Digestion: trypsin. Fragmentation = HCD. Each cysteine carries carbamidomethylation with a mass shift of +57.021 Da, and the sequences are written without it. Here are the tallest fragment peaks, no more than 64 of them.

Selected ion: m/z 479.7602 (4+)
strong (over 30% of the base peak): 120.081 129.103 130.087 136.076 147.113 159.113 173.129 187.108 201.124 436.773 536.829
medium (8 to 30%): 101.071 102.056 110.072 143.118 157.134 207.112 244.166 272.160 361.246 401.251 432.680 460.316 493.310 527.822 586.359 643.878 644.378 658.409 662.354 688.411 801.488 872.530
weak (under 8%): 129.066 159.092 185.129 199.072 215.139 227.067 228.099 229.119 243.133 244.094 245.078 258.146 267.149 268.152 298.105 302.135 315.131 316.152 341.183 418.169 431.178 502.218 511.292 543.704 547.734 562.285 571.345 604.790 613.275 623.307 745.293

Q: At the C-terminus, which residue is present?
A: It is lysine (K).

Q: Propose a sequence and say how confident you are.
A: {"SVEDAQDVSLALTQRGVK": "very strong"}

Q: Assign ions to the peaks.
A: 101.071 [Imm-Q], 102.056 [Imm-E], 129.103 [y1-18], 130.087 [y1-17], 147.113 [y1], 157.134 [int LA-28], 159.113 [a2], 173.129 [int SL-28], 185.129 [int LA], 187.108 [b2], 201.124 [int SL], 215.139 [int LT], 227.067 [int ED-18], 229.119 [int VE], 244.094 [int QD], 245.078 [int ED], 272.160 [int SLA], 302.135 [int DVS], 315.131 [int DAQ], 316.152 [b3], 401.251 [y7^2+], 431.178 [b4], 436.773 [y8^2+], 493.310 [y9^2+], 502.218 [b5], 527.822 [y10-18^2+], 536.829 [y10^2+], 586.359 [y11^2+], 643.878 [y12^2+], 644.378 [y12^2+ isotope], 688.411 [y6], 745.293 [b7], 801.488 [y7], 872.530 [y8]

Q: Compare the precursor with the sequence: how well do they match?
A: The calculated m/z is 479.7575, so the error is +5.5 ppm.